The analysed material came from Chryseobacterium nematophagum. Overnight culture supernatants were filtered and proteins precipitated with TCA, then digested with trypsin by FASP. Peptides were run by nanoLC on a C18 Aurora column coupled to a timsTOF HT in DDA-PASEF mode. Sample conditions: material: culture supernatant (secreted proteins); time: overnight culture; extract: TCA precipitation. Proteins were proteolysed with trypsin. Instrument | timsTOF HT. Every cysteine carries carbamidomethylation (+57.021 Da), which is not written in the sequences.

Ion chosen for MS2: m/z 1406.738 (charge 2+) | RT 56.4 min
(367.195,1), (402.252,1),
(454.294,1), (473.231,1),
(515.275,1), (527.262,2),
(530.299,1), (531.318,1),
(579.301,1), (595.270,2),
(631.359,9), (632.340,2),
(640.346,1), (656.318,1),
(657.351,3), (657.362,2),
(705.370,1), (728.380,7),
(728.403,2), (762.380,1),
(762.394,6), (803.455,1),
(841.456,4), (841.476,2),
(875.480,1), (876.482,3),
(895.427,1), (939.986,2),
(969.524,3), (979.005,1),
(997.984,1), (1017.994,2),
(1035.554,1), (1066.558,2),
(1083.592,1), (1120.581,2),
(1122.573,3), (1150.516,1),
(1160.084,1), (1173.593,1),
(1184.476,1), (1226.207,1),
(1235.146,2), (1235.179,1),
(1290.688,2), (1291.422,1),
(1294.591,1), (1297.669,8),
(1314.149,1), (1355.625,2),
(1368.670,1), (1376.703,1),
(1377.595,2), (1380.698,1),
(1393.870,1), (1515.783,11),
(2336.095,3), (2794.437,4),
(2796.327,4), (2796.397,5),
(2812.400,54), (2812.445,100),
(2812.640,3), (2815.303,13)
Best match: TLEEAIAIQNDVPQGLSSAIMTQNLR
Confidence: 0.99
PTMs: none | Explained intensity: 54% | Observed mass: 2811.461 Da | Order taken from the database: T1-E3, A5-I6, N10-V12, P13-Q14, G15-L16, S17-A19, N24-R26
Peak labels:
m/z 402.252: y3
m/z 530.299: y4
m/z 631.359: y5
m/z 762.394: y6
m/z 875.480: y7
m/z 1120.581: y10
m/z 1290.688: y12
m/z 1515.783: y14
m/z 1235.146: y23++
m/z 473.231: b4
m/z 657.351: b6
m/z 728.380: b7
m/z 841.476: b8
m/z 969.524: b9
m/z 1297.669: b12
m/z 1066.558: b10-NH3
m/z 1376.703: b13-H2O
m/z 2812.445: prec